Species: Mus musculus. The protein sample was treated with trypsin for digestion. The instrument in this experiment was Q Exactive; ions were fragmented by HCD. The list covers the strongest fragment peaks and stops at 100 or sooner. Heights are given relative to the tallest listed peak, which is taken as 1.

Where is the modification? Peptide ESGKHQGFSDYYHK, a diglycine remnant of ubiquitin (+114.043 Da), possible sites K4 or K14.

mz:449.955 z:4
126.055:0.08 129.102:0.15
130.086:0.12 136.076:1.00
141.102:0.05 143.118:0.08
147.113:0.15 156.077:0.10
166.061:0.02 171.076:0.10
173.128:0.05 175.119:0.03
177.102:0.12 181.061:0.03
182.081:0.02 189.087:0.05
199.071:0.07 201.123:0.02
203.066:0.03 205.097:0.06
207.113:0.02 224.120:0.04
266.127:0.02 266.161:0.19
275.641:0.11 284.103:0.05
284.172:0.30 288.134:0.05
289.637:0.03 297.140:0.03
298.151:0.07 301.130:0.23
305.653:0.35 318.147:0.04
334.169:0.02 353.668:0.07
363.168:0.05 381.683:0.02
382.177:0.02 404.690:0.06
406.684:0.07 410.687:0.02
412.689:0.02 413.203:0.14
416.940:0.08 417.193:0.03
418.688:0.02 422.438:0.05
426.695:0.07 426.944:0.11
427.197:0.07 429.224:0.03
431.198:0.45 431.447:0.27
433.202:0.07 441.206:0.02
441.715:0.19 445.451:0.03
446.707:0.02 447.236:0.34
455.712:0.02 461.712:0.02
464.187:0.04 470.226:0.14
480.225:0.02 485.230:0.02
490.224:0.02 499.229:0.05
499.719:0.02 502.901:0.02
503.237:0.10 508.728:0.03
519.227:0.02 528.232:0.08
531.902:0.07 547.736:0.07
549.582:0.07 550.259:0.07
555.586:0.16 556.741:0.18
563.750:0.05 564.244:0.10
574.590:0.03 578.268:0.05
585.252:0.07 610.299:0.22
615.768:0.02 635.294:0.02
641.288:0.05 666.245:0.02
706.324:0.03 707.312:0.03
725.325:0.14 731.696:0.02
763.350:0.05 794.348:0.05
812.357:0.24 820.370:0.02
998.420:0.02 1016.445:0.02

site: K4 | peptide: ESGK(+114.04)HQGFSDYYHK. It is K4, and not K14, that fits y2 at 284.172, y4(2+) at 305.653 and y3 at 447.236.

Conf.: confident
Explained peaks: {"147.113": "y1 +K", "284.172": "y2 +H", "447.236": "y3 +Y", "224.120": "y3(2+)", "610.299": "y4 +Y", "305.653": "y4(2+)", "725.325": "y5 +D", "363.168": "y5(2+)", "812.357": "y6 +S", "406.684": "y6(2+)", "1016.445": "y8 +GF", "508.728": "y8(2+)", "382.177": "y9(3+) +Q", "641.288": "y10(2+) +H", "381.683": "y11(4+) +K(+114.04)", "129.102": "y1-H2O", "130.086": "y1-NH3", "266.161": "y2-H2O", "429.224": "y3-H2O", "297.140": "y4-NH3(2+)", "707.312": "y5-H2O", "794.348": "y6-H2O", "499.719": "y8-H2O(2+)", "563.750": "y9-H2O(2+)", "564.244": "y9-NH3(2+)", "199.071": "b2-H2O", "635.294": "b5-H2O", "318.147": "b5-H2O(2+)", "763.350": "b6-H2O", "820.370": "b7-H2O", "410.687": "b7-H2O(2+)", "528.232": "b9-NH3(2+)", "585.252": "b10-H2O(2+)", "189.087": "a2", "445.451": "parent-H2O(4+)", "177.102": "int GF-CO", "203.066": "int SD", "205.097": "int GF", "266.127": "int HQ", "301.130": "int YH", "136.076": "Imm-Y"}